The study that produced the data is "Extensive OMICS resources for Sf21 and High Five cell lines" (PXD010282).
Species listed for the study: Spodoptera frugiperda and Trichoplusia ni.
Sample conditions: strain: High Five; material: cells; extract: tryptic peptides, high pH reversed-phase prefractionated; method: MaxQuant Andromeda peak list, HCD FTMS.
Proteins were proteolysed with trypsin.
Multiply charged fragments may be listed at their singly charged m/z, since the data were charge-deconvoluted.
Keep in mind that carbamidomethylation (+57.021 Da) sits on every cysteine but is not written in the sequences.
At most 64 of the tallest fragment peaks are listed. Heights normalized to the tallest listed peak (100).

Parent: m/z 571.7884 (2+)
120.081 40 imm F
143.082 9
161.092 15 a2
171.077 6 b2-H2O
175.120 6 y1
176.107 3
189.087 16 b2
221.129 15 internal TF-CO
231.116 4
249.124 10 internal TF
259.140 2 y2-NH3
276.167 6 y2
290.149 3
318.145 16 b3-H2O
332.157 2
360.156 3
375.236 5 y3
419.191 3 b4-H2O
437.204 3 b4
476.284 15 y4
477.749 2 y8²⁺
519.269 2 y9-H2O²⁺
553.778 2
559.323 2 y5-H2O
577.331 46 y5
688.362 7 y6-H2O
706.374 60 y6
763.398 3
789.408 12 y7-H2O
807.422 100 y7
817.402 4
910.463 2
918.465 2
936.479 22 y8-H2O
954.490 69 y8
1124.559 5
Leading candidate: STFTETTVTR
Est. probability: 99%
Mods: none
Formula: C48H79N13O19
Calculated mass: 1141.5615 Da
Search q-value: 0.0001
Order taken from the database: S1-T2